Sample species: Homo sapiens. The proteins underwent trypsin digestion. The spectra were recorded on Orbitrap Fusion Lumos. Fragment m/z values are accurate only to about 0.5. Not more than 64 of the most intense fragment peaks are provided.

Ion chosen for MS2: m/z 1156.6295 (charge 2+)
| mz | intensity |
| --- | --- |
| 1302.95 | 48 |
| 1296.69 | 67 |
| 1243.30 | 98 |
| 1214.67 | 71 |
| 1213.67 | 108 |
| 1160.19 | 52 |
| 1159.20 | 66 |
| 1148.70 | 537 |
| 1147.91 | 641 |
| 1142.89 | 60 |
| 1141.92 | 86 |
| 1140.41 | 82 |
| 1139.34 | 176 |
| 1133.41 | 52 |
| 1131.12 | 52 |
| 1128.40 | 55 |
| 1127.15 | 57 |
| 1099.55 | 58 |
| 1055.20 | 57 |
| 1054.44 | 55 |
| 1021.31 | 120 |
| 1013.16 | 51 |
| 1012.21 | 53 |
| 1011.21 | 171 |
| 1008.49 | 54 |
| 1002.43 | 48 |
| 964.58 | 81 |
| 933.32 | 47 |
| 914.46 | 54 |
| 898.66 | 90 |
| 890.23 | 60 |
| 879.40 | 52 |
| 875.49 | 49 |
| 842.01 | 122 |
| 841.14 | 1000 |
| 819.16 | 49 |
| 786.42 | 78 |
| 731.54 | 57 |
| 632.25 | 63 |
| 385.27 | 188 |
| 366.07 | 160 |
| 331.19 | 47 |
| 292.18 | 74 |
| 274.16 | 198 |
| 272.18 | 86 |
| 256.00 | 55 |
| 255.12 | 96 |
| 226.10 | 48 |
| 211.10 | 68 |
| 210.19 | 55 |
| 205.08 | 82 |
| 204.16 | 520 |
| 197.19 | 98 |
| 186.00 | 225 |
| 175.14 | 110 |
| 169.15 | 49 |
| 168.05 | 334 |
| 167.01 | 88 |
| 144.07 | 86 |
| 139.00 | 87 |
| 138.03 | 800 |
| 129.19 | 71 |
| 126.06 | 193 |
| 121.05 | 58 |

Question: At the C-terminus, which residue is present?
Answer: Arginine [R].

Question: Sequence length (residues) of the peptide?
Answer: The peptide has 20 residues.

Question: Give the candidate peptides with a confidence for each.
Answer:
1) GFSPKDVLVRWLQGSQELPR (prob. 0.99)

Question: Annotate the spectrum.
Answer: 175.14 y1+, 272.18 y2+, 385.27 y3+, 786.42 y7+, 914.46 y8+, 1213.67 y10+, 841.14 y14++, 898.66 y15++, 1011.21 y17++, 1128.40 y19++, 292.18 b3+, 632.25 b6+, 731.54 b7+, 1099.55 b10+, 964.58 b17++, 1021.31 b18++, 255.12 y2-NH3+, 274.16 b3-H2O+, 1147.91 precursor-H2O++, 1214.67 y10+ M+1